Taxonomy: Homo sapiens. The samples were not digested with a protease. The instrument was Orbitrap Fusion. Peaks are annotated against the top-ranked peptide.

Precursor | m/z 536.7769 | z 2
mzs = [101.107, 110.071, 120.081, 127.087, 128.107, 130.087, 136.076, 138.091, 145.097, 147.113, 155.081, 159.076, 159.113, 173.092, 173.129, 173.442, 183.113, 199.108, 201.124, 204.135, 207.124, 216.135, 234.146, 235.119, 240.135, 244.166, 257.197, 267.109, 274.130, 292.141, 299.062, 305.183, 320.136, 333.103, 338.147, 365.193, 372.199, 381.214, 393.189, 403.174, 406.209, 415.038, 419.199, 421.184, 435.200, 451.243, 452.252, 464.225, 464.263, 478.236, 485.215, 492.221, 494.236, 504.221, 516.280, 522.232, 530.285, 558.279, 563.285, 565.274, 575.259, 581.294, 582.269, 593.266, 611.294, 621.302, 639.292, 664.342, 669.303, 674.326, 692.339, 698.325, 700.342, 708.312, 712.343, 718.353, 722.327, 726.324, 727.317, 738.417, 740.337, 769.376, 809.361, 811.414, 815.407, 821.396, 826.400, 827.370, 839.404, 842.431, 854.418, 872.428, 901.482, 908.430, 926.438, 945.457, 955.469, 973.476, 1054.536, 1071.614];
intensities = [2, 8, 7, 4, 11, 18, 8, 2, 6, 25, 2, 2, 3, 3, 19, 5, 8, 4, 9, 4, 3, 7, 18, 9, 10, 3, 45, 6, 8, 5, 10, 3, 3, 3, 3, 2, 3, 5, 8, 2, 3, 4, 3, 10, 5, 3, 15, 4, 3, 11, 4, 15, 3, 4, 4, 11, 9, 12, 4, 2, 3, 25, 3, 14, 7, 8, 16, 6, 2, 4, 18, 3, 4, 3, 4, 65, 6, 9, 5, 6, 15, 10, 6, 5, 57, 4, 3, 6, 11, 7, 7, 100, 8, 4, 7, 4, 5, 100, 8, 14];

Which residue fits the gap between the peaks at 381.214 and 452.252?
Gap 71.038: alanine (A), residue mass 71.037.

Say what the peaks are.
147.113 [y1], 234.146 [y2], 381.214 [y3], 452.252 [y4], 581.294 [y5], 718.353 [y6], 815.407 [y7], 872.428 [y8], 973.476 [y9], 201.124 [b2], 621.302 [b6], 692.339 [b7], 839.404 [b8], 926.438 [b9], 130.087 [y1-NH3], 216.135 [y2-H2O], 563.285 [y5-H2O], 700.342 [y6-H2O], 854.418 [y8-H2O], 955.469 [y9-H2O], 478.236 [y9-H2O++], 183.113 [b2-H2O], 240.135 [b3-H2O], 674.326 [b7-H2O], 821.396 [b8-H2O], 908.430 [b9-H2O], 173.129 [a2], 664.342 [a7], 811.414 [a8], 127.087 [int GP-CO], 155.081 [int GP], 159.076 [int TG], 207.124 [int PH-CO], 235.119 [int PH], 267.109 [int HE], 292.141 [int GPH], 320.136 [int HEA-H2O], 338.147 [int HEA], 393.189 [int TGPH], 421.184 [int GPHE], 435.200 [int PHEA], 485.215 [int HEAF], 582.269 [int PHEAF], 669.303 [int PHEAFS], 101.107 [imm K], 110.071 [imm H], 120.081 [imm F]

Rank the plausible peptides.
{"VTGPHEAFSK": "99%"}
Looks chimeric with: RTNWPNTGK (2+, m/z 537.28): 204.135 [y2], 305.183 [y3], 372.199 [b3], 516.280 [y5], 558.279 [b4], 769.376 [b6]